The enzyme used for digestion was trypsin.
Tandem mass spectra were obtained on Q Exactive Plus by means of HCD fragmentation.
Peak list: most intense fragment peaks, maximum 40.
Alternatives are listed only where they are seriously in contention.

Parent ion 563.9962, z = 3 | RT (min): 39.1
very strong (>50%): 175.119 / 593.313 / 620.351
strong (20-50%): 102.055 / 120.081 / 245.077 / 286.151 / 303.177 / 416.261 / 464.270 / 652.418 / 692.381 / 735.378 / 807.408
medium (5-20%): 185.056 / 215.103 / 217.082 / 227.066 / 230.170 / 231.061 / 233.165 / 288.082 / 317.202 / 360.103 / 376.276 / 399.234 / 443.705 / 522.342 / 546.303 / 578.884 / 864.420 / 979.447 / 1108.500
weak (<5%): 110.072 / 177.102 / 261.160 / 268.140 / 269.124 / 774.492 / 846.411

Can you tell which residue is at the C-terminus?
Lysine [K].

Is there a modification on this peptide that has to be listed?
Yes - a TMT 6/10/11-plex tag on K13.

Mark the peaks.
immonium F (120.081); intact tag (230.170); b2 (231.061); b3 (288.082); y1 (376.276); y7 2+ (522.342); y8 2+ (578.884); y9 2+ (652.418); y5 (774.492)

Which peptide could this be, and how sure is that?
DDGVFILRPTVTK[TMT6plex] (0.99)

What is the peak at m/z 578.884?
The signal at m/z 578.884 is annotated y8 2+: the last 8 residues (ILRPTVTK), charge 2+.

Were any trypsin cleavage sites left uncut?
Zero.

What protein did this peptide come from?
Protein translocase subunit SecD (secD, A0A6P1ZJF9), residues 83 to 95.